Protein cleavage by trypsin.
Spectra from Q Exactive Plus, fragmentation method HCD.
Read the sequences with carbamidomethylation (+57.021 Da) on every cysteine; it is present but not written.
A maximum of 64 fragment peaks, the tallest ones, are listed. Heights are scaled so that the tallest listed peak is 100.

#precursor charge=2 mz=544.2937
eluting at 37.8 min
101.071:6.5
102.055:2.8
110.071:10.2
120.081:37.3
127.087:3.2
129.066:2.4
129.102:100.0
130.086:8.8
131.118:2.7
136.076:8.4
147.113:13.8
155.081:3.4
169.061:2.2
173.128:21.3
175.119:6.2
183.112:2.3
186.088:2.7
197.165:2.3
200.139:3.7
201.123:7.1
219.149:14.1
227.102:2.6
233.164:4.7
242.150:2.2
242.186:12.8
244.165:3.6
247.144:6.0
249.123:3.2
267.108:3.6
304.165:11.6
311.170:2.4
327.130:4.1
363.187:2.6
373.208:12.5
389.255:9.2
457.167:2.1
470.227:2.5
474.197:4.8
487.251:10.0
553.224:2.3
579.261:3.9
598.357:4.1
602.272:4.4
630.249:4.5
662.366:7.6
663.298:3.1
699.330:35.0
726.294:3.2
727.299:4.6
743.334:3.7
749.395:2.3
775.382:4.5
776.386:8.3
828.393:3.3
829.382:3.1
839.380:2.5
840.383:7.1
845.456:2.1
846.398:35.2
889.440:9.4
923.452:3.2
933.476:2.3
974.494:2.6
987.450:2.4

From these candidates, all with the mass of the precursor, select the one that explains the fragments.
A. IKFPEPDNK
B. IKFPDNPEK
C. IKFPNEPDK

Pick B, IKFPDNPEK.

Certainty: 0.99
What each peak is: {"102.055": "imm E", "120.081": "imm F", "129.102": "y1-H2O", "130.086": "y1-NH3", "147.113": "y1", "242.186": "b2", "327.130": "int PDN", "373.208": "y3", "389.255": "b3", "470.227": "y4-NH3", "474.197": "int FPDN", "487.251": "y4", "553.224": "int PDNPE", "602.272": "y5", "699.330": "y6", "828.393": "y7-H2O", "846.398": "y7", "974.494": "y8"}